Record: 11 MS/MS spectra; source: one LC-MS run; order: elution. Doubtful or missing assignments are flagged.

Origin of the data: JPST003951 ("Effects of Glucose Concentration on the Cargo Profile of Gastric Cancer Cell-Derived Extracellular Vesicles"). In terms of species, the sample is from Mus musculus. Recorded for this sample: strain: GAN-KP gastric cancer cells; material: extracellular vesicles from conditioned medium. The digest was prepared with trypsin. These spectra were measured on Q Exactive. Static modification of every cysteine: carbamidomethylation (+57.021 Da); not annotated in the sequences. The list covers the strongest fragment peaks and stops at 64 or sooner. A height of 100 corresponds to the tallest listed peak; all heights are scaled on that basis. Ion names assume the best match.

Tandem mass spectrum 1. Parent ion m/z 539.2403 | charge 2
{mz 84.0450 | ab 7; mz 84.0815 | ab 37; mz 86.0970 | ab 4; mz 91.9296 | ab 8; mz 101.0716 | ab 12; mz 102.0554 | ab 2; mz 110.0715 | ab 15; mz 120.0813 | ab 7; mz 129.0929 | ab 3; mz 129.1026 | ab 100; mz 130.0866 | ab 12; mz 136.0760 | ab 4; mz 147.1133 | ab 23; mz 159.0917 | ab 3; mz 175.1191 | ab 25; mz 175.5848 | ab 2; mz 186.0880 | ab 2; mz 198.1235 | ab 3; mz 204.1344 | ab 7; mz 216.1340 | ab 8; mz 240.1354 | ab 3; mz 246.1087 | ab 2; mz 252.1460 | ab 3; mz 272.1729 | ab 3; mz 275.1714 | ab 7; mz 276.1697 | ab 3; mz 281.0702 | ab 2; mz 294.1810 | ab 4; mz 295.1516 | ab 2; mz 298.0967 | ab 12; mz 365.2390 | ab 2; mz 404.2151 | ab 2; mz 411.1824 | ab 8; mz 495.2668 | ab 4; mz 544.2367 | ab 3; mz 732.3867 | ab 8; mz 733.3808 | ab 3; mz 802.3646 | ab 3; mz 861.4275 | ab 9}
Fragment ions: nothing assigned
Suggested sequence: unknown

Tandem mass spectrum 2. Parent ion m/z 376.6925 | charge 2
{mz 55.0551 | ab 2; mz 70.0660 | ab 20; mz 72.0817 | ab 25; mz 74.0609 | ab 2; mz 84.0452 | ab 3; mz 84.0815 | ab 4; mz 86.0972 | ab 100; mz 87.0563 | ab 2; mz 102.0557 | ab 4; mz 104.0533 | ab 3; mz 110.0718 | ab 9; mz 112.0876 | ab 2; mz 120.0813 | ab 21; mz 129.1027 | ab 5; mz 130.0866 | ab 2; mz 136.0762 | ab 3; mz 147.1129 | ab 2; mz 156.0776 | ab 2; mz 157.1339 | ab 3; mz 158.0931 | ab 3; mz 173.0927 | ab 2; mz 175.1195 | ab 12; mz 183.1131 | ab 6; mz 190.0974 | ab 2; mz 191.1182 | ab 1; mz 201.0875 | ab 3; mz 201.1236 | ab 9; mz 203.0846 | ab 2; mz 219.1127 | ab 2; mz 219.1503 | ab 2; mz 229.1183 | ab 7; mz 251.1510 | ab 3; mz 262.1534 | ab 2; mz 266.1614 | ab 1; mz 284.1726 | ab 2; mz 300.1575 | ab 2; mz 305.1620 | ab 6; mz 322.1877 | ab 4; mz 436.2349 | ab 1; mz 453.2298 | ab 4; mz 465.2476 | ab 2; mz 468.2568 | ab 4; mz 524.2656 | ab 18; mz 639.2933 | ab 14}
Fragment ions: nothing assigned
Suggested sequence: unknown

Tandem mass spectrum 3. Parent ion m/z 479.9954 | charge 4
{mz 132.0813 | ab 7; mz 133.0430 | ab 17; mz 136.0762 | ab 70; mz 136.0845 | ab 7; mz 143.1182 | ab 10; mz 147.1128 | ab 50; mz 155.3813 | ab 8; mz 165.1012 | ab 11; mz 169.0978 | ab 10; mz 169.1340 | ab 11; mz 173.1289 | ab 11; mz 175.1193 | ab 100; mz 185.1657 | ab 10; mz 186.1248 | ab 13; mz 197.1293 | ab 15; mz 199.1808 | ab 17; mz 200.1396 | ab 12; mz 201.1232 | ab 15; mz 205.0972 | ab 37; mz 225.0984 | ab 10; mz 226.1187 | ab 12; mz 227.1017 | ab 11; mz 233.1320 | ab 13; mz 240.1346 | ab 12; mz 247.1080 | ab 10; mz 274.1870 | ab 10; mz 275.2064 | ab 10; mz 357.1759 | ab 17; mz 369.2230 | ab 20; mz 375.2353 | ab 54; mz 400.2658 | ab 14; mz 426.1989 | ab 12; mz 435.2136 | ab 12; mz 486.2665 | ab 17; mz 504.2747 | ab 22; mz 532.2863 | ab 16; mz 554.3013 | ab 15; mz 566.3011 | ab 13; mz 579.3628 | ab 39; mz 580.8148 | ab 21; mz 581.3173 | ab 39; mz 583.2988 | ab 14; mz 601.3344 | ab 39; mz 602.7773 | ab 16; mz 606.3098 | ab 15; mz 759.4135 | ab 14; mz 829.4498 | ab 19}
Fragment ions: {"175.1193": "y1", "274.1870": "y2", "375.2353": "y3", "504.2747": "y4", "601.3344": "y5", "829.4498": "y7", "486.2665": "y4-H2O", "566.3011": "b5-H2O", "133.0430": "imm C(cam)"}
Suggested sequence: LFHSVCESKDLPETVR
Match confidence: very likely
Alternatives: none found
Formula: C83H133N23O27S
Calculated monoisotopic mass: 1915.9462 Da
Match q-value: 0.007

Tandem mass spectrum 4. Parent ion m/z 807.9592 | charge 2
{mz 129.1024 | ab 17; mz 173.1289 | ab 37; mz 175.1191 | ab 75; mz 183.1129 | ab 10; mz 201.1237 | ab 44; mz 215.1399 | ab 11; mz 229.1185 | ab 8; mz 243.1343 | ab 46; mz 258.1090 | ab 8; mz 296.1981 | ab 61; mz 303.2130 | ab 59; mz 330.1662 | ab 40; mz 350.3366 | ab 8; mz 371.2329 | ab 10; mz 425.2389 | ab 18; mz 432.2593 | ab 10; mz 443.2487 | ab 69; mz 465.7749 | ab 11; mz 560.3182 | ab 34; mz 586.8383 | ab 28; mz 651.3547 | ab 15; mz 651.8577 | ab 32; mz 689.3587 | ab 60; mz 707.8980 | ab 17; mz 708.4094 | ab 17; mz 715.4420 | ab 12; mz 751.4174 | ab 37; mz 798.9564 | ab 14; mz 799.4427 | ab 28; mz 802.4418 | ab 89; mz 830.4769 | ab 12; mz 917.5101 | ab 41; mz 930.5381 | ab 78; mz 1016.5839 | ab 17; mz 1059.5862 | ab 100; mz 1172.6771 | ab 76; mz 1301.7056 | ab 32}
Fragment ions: {"175.1191": "y1", "689.3587": "y5", "802.4418": "y6", "1172.6771": "y10", "586.8383": "y10(2+)", "243.1343": "b2", "330.1662": "b3", "443.2487": "b4", "425.2389": "b4-H2O", "215.1399": "a2", "798.9564": "p-H2O(2+)", "799.4427": "p-NH3(2+)", "173.1289": "int(LS-CO)", "183.1129": "int(LS-H2O)", "201.1237": "int(LS)", "371.2329": "int(AIVS)"}
Suggested sequence: (+42.01)-SLSLAIVSLMVHFR
Match confidence: likely
Alternatives: (+42.01)-SLSLIAVSLMVHFR (long shot)
The peaks leave doubt about the order of one residue pair.

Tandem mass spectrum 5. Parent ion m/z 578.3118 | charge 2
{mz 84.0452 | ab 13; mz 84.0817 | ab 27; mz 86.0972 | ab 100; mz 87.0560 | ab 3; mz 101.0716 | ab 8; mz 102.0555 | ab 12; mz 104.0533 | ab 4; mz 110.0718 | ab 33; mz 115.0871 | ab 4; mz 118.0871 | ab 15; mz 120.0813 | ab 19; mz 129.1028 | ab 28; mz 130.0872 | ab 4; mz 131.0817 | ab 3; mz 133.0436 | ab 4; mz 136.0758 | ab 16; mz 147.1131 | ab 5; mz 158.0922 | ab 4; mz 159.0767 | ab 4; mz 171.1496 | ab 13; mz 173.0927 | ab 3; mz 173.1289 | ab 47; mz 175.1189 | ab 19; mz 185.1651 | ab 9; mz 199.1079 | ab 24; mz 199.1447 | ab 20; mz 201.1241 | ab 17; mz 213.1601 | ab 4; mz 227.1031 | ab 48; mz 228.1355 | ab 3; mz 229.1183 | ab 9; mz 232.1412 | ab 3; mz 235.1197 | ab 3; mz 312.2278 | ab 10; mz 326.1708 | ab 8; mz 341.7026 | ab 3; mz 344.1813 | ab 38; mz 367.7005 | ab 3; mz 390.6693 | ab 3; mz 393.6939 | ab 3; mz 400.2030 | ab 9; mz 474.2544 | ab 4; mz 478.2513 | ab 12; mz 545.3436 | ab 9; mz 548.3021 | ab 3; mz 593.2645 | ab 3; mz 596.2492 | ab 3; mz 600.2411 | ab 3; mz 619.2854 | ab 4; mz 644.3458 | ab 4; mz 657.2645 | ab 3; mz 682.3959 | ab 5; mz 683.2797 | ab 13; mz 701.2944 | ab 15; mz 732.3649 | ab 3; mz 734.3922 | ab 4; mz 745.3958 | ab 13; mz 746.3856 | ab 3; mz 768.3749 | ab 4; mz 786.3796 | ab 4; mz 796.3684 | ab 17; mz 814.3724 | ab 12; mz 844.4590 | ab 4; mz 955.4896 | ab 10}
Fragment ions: nothing assigned
Suggested sequence: none found

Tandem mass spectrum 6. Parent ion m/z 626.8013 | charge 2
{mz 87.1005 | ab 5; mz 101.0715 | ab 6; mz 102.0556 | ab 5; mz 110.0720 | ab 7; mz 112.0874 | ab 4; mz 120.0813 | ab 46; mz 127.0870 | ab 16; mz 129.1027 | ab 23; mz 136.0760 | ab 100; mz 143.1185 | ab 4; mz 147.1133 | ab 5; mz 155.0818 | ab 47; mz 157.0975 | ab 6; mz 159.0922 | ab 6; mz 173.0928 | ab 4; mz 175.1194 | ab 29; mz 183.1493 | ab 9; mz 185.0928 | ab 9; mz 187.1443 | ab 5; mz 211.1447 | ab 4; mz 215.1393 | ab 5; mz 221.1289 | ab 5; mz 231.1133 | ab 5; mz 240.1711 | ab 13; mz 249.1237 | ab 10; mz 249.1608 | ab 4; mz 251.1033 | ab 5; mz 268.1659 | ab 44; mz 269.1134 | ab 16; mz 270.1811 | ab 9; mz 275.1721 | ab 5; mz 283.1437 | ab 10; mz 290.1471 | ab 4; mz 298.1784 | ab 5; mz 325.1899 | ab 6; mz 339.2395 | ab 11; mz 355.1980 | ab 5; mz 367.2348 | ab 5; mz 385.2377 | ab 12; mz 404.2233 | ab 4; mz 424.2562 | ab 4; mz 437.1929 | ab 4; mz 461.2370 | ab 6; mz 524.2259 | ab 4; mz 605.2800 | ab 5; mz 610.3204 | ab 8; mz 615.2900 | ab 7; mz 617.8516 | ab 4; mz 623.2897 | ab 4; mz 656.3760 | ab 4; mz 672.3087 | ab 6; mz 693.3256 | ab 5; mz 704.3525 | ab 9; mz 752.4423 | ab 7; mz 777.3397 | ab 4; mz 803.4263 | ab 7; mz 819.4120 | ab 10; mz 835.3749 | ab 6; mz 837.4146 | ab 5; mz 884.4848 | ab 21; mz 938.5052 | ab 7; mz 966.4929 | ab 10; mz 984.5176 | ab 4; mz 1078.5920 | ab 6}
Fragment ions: {"269.1134": "y2", "437.1929": "b4", "524.2259": "b5", "623.2897": "b6", "837.4146": "b8", "251.1033": "y2-H2O", "605.2800": "b6-H2O", "819.4120": "b8-H2O", "966.4929": "b9-H2O", "101.0715": "imm Q", "110.0720": "imm H", "120.0813": "imm F", "136.0760": "imm Y"}
Suggested sequence: GNHQSVLTFYS
Match confidence: likely
Alternatives: none found

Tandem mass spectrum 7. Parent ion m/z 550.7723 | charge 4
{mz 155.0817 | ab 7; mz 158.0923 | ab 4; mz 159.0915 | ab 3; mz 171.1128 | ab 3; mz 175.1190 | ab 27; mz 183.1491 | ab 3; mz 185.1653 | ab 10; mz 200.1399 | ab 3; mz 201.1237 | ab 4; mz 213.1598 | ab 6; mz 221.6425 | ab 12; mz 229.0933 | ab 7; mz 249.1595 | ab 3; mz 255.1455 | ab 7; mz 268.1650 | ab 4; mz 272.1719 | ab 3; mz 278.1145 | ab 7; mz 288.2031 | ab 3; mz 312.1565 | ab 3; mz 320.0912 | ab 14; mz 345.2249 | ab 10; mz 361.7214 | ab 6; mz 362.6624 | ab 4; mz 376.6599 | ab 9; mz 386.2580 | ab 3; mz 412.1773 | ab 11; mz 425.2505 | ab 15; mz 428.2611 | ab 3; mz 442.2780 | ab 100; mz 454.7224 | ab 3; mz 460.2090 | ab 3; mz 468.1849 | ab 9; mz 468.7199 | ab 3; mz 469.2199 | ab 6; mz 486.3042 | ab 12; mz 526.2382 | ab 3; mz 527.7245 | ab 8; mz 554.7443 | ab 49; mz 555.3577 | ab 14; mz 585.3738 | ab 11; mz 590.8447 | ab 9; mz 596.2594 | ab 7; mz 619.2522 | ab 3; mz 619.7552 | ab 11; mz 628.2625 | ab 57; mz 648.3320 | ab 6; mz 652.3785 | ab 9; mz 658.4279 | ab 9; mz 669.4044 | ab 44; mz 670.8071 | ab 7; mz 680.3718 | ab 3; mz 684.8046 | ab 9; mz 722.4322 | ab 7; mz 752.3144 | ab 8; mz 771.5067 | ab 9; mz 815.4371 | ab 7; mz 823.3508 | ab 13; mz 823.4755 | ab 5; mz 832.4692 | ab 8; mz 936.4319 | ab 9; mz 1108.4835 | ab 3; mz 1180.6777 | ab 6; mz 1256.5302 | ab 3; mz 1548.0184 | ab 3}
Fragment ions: nothing assigned
Suggested sequence: no confident match
Part of the spectrum fits: KNNLPFLTHVTLPR, charge 3, m/z 550.66; its peaks: y1 175.1190, y2 272.1719, y4 486.3042, y5 585.3738, y6 722.4322, y7 823.4755, y10 1180.6777

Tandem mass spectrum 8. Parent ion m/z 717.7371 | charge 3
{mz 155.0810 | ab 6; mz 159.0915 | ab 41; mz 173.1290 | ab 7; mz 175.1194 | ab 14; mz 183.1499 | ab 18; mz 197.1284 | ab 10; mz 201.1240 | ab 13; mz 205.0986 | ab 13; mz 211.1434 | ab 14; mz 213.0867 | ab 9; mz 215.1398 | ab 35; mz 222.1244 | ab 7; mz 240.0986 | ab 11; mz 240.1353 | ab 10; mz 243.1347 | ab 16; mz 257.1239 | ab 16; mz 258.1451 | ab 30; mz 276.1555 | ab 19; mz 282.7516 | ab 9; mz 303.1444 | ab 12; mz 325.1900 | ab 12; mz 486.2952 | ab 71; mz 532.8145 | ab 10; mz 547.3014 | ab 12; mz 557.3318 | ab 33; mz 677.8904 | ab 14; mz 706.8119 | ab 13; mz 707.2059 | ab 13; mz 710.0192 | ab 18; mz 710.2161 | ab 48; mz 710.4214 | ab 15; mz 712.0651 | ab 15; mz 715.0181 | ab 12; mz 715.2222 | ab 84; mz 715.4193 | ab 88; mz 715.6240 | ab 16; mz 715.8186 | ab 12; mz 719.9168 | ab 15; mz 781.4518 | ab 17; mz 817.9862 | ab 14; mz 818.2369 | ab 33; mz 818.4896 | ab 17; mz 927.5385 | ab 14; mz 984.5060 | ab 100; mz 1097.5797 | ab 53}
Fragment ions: {"276.1555": "y2", "486.2952": "y4", "557.3318": "y5", "243.1347": "b2", "984.5060": "b8", "1097.5797": "b9", "258.1451": "y2-H2O", "781.4518": "y7-NH3", "215.1398": "a2", "712.0651": "p-NH3(3+)"}
Suggested sequence: ELVERLEDLKQQLAPLEK
Match confidence: very likely
Alternatives: none found
Formula: C95H163N25O31
Calculated monoisotopic mass: 2150.1947 Da
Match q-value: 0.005

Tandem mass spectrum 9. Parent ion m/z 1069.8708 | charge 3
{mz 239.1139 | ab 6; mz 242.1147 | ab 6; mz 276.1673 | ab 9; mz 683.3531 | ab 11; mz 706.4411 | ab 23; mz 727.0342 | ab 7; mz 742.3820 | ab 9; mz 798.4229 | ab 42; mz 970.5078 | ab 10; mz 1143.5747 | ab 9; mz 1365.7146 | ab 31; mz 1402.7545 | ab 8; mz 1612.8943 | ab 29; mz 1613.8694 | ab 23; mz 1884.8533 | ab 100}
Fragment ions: nothing assigned
Suggested sequence: no reliable match

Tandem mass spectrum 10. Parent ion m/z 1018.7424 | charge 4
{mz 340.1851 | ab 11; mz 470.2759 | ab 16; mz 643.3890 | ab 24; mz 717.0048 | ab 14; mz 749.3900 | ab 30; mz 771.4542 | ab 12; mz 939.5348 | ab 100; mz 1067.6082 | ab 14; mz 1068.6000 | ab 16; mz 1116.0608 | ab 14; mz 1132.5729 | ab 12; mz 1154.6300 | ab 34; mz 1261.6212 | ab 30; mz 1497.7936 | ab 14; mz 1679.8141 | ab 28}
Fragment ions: nothing assigned
Suggested sequence: no peptide assigned

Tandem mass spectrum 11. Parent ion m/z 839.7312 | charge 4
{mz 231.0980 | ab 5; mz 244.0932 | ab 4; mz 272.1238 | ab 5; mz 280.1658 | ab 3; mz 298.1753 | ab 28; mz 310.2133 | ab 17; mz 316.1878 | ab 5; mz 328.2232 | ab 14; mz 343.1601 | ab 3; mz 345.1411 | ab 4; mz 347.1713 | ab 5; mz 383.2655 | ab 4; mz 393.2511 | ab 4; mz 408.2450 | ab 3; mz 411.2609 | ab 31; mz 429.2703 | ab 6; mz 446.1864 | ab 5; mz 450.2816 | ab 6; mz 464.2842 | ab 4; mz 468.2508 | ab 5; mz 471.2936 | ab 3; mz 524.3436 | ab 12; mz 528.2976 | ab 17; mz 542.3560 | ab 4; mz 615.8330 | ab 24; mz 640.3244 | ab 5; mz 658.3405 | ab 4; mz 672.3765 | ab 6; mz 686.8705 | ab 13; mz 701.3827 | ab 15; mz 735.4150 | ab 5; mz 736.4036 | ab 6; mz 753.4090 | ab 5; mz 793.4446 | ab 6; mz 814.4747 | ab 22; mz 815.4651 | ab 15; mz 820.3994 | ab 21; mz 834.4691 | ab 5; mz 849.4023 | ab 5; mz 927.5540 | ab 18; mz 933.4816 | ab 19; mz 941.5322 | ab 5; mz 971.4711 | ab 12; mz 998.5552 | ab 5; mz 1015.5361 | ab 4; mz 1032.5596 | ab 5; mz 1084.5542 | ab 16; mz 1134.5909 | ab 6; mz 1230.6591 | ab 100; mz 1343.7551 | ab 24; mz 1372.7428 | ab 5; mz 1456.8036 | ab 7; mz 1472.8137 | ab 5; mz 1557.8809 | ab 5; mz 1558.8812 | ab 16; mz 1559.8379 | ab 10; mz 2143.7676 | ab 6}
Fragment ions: {"528.2976": "y4", "820.3994": "y6", "933.4816": "y7", "1032.5596": "y8", "1230.6591": "y10", "615.8330": "y10(2+)", "1343.7551": "y11", "672.3765": "y11(2+)", "1456.8036": "y12", "1557.8809": "y13", "471.2936": "b4", "701.3827": "b6", "814.4747": "b7", "927.5540": "b8", "464.2842": "b8(2+)", "1372.7428": "b13", "686.8705": "b13(2+)", "736.4036": "b14(2+)", "640.3244": "y5-NH3", "1015.5361": "y8-NH3", "834.4691": "b16-H2O(2+)", "941.5322": "b18-H2O(2+)", "998.5552": "b19-NH3(2+)", "231.0980": "int(TE)", "244.0932": "int(AGD)", "272.1238": "int(GDV)", "280.1658": "int(PTV-H2O)", "298.1753": "int(PTV)", "310.2133": "int(ILT-H2O)", "316.1878": "int(LTT)", "328.2232": "int(ILT)", "343.1601": "int(AGDV)", "345.1411": "int(TAGD)", "411.2609": "int(IPTV)", "429.2703": "int(ILTT)"}
Suggested sequence: DKKVTEILTTAGDVITLTIIPTVIYEHMIK
Match confidence: very likely
Alternatives: none found
Formula: C153H259N35O46S
Calculated monoisotopic mass: 3354.8724 Da
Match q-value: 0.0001